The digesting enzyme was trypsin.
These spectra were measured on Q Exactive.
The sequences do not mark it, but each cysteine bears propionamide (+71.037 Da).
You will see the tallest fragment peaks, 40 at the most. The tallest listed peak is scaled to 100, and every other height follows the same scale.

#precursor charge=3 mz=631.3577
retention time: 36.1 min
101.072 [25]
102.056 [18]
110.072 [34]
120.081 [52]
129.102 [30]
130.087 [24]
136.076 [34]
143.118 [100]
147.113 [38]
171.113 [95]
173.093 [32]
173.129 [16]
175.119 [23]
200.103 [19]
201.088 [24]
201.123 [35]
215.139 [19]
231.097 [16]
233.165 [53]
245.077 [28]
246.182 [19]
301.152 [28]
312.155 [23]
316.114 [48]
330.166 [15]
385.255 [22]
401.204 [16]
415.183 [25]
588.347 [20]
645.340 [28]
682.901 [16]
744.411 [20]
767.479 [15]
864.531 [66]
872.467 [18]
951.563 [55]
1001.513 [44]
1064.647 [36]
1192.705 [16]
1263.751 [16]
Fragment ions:
mz,ion
101.072,immonium Q
102.056,immonium E
110.072,immonium H
129.102,y1-H2O
130.087,y1-NH3
143.118,a2
147.113,y1
171.113,b2
173.093,internal TA
173.129,internal LS-CO
200.103,internal AQ
201.088,internal AE
201.123,internal LS
215.139,internal IT
245.077,internal ED
246.182,y2
301.152,internal TAQ
312.155,internal DIT-H2O
316.114,internal AED
330.166,internal DIT
401.204,internal DITA
415.183,b4
588.347,y11-NH3++
682.901,y13++
767.479,y7
864.531,y8
951.563,y9
1064.647,y10
1192.705,y11
1263.751,y12
Hits:
#1 VAEDITAQLSPHAVTLVK (99%)
Mods: none | Formula: C84H142N22O27 | Monoisotopic mass: 1891.0415 Da | Share of listed intensity explained: 75% | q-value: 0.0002 | Order not shown by the fragments: V1-A2, E3-D4, H12-L16
Apparently also in the isolation window: FIEQVMEPIR, charge 2, m/z 631.34; its peaks: y1 175.119, y3 385.255, y5 645.340, y6 744.411, y7 872.467, y8 1001.513